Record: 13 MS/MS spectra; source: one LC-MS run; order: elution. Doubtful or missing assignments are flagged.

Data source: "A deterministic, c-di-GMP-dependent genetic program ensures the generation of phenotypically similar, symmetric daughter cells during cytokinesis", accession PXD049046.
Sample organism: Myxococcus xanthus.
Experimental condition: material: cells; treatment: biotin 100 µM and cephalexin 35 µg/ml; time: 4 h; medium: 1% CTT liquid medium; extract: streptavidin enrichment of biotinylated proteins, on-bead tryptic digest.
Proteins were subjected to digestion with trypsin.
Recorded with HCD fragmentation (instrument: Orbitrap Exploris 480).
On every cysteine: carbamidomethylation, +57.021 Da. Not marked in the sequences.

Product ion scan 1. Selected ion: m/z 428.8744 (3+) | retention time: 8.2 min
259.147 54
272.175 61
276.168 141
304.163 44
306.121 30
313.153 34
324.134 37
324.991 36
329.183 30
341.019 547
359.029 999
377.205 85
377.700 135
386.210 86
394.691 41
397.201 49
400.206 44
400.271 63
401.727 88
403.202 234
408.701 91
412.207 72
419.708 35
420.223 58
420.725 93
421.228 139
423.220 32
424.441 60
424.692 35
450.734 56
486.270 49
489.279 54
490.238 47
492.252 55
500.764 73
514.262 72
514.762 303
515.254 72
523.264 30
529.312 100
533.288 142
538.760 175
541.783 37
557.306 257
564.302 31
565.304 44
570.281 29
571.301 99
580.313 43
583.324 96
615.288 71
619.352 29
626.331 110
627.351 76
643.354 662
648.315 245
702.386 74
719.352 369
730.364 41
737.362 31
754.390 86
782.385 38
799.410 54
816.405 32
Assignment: AHPYPSDGRER (probable)
PTMs: none
Calculated mass: 1283.6007 Da
Intensity explained: 12%
Residues the ladder does not order: A1-H2, S6-D7, G8-R9, E10-R11
Assignments:
259.15	y4++
304.16	y2
408.70	y7++
490.24	y8++
538.76	y9++
615.29	y5-NH3
719.35	y6
816.41	y7

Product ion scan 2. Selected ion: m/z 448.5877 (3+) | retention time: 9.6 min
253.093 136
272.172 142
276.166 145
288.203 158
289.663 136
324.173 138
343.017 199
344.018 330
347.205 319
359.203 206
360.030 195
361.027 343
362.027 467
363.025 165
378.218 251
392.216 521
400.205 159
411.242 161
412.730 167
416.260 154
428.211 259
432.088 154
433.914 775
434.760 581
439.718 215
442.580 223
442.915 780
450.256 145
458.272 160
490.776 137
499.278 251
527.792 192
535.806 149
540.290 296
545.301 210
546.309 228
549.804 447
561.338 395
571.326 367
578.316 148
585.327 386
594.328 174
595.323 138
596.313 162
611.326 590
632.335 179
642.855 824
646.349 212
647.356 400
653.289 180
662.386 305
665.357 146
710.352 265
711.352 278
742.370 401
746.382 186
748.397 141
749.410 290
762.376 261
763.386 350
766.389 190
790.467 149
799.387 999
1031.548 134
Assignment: RRPGQSTITTAR (secure)
PTMs: none
Calculated mass: 1342.7429 Da
Intensity explained: 29%
Residues the ladder does not order: P3-Q5, I8-T9
Assignments:
289.66	b5-NH3++
347.21	y3
392.22	b7++
442.58	precursor-H2O+++
442.92	precursor-NH3+++
450.26	b4-NH3
490.78	b9-NH3++
499.28	b9++
549.80	b10++
561.34	y5
578.32	b5-NH3
585.33	b11++
594.33	y11++
662.39	y6
665.36	b6-NH3
749.41	y7
766.39	b7-NH3
1031.55	y10

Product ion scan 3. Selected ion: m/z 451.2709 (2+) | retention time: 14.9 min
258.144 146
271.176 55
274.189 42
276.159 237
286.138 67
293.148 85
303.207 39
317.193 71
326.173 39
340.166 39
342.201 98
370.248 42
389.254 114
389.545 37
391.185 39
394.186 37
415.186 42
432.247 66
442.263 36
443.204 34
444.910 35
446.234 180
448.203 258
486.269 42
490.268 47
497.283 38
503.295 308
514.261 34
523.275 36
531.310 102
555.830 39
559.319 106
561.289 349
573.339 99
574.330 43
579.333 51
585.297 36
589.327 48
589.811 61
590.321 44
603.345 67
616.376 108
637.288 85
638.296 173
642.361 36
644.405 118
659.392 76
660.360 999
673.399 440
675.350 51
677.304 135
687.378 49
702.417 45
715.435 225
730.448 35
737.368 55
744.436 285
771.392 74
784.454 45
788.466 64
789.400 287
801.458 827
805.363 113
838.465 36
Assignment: VSALVEGVK (probable); else VGAGLNITR as its M+1 isotope (outside chance)
PTMs: none
Calculated mass: 900.5280 Da
Intensity explained: 10%
Residues the ladder does not order: V1-S2, G7-K9
Assignments (top candidate):
258.14	b3
303.21	y3
432.25	y4
442.26	precursor-H2O++
531.31	y5
644.41	y6
715.44	y7
784.45	y8-H2O
Apparently also in the isolation window: LEVLGDEK/2 at m/z 451.75, with b3 342.20, y3 391.19, y4 448.20, y5 561.29, y6 660.36, y7 789.40

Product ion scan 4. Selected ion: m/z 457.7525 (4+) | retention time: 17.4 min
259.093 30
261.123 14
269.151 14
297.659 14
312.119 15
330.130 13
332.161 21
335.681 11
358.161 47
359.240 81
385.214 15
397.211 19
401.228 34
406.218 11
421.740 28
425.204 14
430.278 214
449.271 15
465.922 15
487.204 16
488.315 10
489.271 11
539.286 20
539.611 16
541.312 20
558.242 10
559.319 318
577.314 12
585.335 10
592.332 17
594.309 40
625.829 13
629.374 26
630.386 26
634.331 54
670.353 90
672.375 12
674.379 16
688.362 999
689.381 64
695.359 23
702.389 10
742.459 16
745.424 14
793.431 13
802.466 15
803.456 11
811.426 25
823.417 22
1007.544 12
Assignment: VIGYKPYAIQTPHGQR (probable)
PTMs: none
Calculated mass: 1826.9792 Da
Intensity explained: 8%
Residues the ladder does not order: V1-I2, G3-Y4, P6-Y7, A8-I9, P12-R16
Assignments:
297.66	y5++
465.92	y12+++
539.29	y14+++
594.31	y5
634.33	y11++
695.36	y6
823.42	y7
1007.54	y9

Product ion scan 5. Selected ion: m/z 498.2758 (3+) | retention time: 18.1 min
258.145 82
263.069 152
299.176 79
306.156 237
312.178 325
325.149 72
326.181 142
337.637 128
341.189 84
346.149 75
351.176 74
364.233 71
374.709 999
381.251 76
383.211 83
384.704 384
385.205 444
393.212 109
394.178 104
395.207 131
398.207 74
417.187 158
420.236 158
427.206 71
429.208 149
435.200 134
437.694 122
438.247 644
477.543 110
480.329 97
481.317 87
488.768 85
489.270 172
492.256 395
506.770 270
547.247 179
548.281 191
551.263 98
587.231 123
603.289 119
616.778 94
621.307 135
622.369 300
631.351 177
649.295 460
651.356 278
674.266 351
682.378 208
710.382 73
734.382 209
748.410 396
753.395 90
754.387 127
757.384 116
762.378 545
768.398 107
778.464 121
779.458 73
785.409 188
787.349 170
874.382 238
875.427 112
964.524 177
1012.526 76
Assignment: LGSTGIGEGVAIPHGK (probable)
PTMs: none
Calculated mass: 1491.8045 Da
Intensity explained: 13%
Residues the ladder does not order: L1-S3, T4-I6, G7-E8, G9-V10, A11-I12, P13-K16
Assignments:
258.15	b3
398.21	b5-H2O
420.24	y4-H2O
438.25	y4
622.37	y6
778.46	y8
964.52	y10
Apparently also in the isolation window: DM[Oxidation]MNLSLSCDHR/3 at m/z 498.88, with b2 263.07, y2 312.18, y3 427.21, y5 674.27, y6 787.35, y7 874.38

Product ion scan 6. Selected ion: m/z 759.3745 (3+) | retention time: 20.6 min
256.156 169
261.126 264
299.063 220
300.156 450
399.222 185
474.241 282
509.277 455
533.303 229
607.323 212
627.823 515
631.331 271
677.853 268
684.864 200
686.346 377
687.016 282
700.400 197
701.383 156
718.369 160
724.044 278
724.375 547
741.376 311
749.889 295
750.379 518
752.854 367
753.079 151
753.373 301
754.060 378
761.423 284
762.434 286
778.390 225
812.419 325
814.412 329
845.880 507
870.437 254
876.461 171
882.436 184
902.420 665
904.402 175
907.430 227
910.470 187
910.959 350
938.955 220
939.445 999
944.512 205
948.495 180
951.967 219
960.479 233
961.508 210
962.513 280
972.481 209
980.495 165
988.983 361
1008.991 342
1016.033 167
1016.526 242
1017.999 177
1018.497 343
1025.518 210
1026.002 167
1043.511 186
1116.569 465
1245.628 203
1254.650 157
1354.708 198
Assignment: GEIVGGM[Oxidation]GDAKEPAGLNMGSTLR (probable)
PTMs: oxidation on M7
Calculated mass: 2275.0937 Da
Intensity explained: 22%
Residues the ladder does not order: G1-I3, M7-K11, E12-A14, G15-L16, N17-M18, G19-R23
Assignments:
300.16	b3
399.22	b4
533.30	y5
753.37	precursor-H2O+++
778.39	y7
882.44	y17++
902.42	y18-NH3++
939.45	y19++
948.50	y9
988.98	y20++
1245.63	y12

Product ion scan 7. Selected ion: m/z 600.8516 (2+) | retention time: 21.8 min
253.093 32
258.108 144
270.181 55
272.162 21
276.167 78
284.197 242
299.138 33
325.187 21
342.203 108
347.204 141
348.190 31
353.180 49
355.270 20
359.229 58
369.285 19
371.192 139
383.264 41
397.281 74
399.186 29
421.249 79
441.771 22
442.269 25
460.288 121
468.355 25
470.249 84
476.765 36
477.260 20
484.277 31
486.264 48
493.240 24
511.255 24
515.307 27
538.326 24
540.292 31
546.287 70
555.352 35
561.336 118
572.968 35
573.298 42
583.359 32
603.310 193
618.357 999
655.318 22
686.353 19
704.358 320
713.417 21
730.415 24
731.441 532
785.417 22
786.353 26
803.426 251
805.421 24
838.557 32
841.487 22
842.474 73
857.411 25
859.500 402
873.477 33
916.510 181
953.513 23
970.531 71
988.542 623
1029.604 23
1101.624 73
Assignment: VLEQLGTLATR (secure)
PTMs: none
Calculated mass: 1199.6874 Da
Intensity explained: 61%
Residues the ladder does not order: T10-R11
Assignments:
258.11	int(EQ)
272.16	int(LGT)
276.17	y2
342.20	b3
347.20	y3
353.18	int(LEQ-H2O)
371.19	int(LEQ)
421.25	y8-H2O++
460.29	y4
484.28	int(LEQL)
486.26	y9-NH3++
561.34	y5
618.36	y6
731.44	y7
841.49	y8-H2O
842.47	y8-NH3
859.50	y8
970.53	y9-H2O
988.54	y9
1101.62	y10

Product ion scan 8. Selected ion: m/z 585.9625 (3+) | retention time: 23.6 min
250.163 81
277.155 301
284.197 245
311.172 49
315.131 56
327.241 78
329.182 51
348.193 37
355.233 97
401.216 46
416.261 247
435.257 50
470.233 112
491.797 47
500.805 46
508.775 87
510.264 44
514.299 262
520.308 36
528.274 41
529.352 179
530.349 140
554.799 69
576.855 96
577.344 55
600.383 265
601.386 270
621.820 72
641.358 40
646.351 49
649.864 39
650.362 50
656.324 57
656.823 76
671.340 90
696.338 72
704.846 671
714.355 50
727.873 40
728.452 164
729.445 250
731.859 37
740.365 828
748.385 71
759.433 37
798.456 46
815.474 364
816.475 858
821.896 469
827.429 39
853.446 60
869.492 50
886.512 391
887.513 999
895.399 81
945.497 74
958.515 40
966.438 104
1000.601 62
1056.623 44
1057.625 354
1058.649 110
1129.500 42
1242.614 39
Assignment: IYAPSYFREDLPER (probable)
PTMs: none
Calculated mass: 1754.8628 Da
Intensity explained: 30%
Residues the ladder does not order: S5-D10, P12-R14
Assignments:
277.16	b2
348.19	b3
401.22	y3
470.23	y11+++
514.30	y4
656.32	y10++
656.82	y10++ iso1
696.34	y11-NH3++
704.85	y11++
731.86	y12-NH3++
740.37	y12++
821.90	y13++
Apparently also in the isolation window: IGIASQALGIAR/2 at m/z 585.35, with b3 284.20, b4 355.23, y4 416.26, y6 600.38, b7 641.36, y8 815.47, y9 886.51, y11 1056.62

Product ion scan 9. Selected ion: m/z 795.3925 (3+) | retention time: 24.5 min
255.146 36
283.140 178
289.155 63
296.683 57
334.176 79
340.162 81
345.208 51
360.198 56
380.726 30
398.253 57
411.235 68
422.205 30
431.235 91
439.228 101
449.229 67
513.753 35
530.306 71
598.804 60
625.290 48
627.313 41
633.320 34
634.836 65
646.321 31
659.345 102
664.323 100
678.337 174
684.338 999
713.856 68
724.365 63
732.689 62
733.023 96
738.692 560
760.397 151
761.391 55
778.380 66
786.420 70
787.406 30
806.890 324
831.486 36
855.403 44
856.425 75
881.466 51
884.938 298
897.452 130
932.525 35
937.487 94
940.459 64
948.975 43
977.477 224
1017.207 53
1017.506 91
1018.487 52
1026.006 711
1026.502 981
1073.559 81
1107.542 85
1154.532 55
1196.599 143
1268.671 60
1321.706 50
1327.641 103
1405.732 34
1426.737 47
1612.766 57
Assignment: AVYPGQGVGEVMGIEHTEVAGQR (secure)
PTMs: none
Calculated mass: 2383.1590 Da
Intensity explained: 78%
Residues the ladder does not order: A1-V2, G13-I14, G21-R23
Assignments:
283.14	int(PGQ)
334.18	b3
340.16	int(PGQG)
360.20	y3
431.24	b4
439.23	int(PGQGV)
449.23	y8++
513.75	y9++
530.31	y5
598.80	y11++
659.35	y6
664.32	y12++
684.34	y20+++
713.86	y13++
738.69	y21+++
760.40	y7
778.38	y14++
806.89	y15++
856.43	y16++
884.94	y17++
897.45	y8
940.46	b10-H2O
948.98	y18++
977.48	b19++
1017.51	y20-NH3++
1026.01	y20++
1026.50	y9
1107.54	y21++
1196.60	y11
1327.64	y12
1426.74	y13
1612.77	y15

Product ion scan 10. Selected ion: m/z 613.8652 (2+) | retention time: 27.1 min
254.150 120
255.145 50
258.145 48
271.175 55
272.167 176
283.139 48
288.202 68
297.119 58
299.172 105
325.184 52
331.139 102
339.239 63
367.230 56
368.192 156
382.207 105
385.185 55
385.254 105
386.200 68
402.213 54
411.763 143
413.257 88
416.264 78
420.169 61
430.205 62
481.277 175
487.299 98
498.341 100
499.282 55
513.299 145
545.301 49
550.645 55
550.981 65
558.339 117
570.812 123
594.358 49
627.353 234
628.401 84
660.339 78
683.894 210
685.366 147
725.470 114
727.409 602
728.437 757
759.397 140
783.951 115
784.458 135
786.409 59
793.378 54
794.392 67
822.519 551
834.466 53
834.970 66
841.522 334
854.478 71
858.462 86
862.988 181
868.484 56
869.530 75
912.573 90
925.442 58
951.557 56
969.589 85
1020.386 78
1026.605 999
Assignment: TVGGALLGAAGALR (secure)
PTMs: none
Calculated mass: 1225.7143 Da
Intensity explained: 39%
Residues the ladder does not order: T1-V2, L7-G8, L13-R14
Assignments:
258.15	b3
271.18	y2-NH3
288.20	y2
299.17	int(GGAL)
368.19	b5-H2O
386.20	b5
416.26	y4
481.28	b6-H2O
487.30	y5
499.28	b6
558.34	y6
594.36	b7-H2O
728.44	y8
841.52	y9
868.48	b11
912.57	y10
969.59	y11
1026.61	y12
Apparently also in the isolation window: MKCPMNEEPLNLIPR/3 at m/z 614.64, with y3 385.25, y4 498.34, y6 725.47, y7 822.52, y8 951.56

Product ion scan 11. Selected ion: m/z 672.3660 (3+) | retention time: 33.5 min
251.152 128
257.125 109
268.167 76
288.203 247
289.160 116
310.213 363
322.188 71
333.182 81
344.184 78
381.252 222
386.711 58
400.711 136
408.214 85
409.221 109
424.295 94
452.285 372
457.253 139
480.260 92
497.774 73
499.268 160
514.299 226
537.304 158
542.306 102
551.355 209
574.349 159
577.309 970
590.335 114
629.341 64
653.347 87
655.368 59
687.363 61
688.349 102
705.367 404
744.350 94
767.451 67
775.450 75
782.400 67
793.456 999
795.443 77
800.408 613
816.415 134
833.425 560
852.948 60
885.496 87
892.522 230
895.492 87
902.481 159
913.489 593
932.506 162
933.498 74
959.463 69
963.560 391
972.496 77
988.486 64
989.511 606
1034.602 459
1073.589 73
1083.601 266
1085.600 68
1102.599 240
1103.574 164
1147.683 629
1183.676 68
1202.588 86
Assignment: LHFTPGFIIGVQQPASFR (favoured); else LHFTPGFILGVQQPASFR (outside chance)
Assignments (top candidate):
251.15	b2
257.13	int(QQ)
289.16	y5++
322.19	y2
344.18	y6-H2O++
400.71	b7++
408.21	y7-H2O++
409.22	y3
457.25	b8++
480.26	y4
499.27	b4
542.31	b10++
577.31	y5
653.35	b6
687.36	y6-H2O
688.35	y6-NH3
705.37	y6
782.40	b7-H2O
800.41	b7
816.42	y7-NH3
833.43	y7
885.50	a8
895.49	b8-H2O
913.49	b8
932.51	y8
972.50	y9-NH3
989.51	y9
1083.60	b10
1102.60	y10

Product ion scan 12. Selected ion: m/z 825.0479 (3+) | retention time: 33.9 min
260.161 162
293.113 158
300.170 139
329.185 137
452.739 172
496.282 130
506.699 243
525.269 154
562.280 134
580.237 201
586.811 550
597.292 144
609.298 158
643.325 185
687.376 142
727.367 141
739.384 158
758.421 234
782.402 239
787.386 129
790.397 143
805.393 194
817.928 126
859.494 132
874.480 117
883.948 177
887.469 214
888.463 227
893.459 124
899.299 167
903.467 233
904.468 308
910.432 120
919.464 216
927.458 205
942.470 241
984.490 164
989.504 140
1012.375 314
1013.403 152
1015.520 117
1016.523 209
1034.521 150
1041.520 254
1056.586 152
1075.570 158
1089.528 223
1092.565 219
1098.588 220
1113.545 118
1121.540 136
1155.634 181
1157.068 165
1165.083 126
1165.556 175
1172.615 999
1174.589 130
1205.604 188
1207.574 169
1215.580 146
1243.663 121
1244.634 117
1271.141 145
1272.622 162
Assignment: CNDSVCYLFAAPSETIQAAVEK (probable)
PTMs: only the fixed ones
Calculated mass: 2472.1301 Da
Intensity explained: 21%
Residues the ladder does not order: N2-Y7, F9-A10, S13-E14, T15-K22
Assignments:
586.81	y11++
859.49	y8
899.30	b7
1012.38	b8
1075.57	y10
1157.07	y21++
1172.62	y11
1243.66	y12

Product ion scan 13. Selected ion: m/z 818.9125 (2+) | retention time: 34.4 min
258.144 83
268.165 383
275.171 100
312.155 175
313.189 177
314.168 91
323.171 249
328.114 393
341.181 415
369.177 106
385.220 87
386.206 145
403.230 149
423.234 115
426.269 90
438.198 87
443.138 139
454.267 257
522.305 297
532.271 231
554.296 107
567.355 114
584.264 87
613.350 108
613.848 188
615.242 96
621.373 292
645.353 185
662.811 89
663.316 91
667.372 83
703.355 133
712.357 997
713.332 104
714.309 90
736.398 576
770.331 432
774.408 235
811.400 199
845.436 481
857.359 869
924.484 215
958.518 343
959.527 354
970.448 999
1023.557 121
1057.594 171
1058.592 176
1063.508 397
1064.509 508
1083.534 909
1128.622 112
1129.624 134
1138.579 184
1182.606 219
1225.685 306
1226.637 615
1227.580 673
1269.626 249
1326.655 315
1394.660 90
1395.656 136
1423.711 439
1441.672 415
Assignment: VNPGSVILSGEMMFR (secure)
PTMs: none
Calculated mass: 1635.8113 Da
Intensity explained: 38%
Residues the ladder does not order: V1-N2, G10-E11, M12-R15
Assignments:
258.14	int(LSG)
341.18	int(PGSV)
438.20	b5-NH3
454.27	int(PGSVI)
554.30	b6
584.26	y4
667.37	b7
703.36	y13-H2O++
712.36	y13++
770.33	y6
857.36	y7
970.45	y8
1083.53	y9
1182.61	y10
1269.63	y11
1326.66	y12
1423.71	y13
Apparently also in the isolation window: HVSVVVDPDDYPAVLAELEQQK/3 at m/z 817.75, with y2 275.17, y3 403.23, b4 423.23, b5 522.31, y4 532.27, b6 621.37, y5 645.35, b7 736.40, y7 845.44, y8 958.52, y9 1057.59, b10 1063.51, y10 1128.62, y11 1225.69, b13 1394.66